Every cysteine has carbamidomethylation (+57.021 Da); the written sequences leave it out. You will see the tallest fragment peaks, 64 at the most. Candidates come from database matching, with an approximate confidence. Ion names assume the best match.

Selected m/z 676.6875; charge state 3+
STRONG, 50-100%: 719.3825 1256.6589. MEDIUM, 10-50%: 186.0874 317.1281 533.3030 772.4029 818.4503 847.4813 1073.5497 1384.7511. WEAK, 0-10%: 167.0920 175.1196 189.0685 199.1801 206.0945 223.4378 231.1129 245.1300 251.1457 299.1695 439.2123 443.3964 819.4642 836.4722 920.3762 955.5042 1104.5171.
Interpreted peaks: 847.4813 is y7 | 1384.7511 is y12 | 189.0685 is b2 | 317.1281 is b3 | 533.3030 is y9-H2O++
Proposed peptides:
#1 MGQLVDPFGHVWSVATRK	0.60
#2 anything else	0.40
Precursor neutral mass: 2027.041 Da

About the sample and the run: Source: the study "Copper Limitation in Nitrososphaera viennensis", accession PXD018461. The sample comes from Nitrososphaera viennensis EN76. Proteolytic enzyme: trypsin. Instrument used: Q Exactive Plus. Charge deconvolution was applied to those fragments whose charge was readable.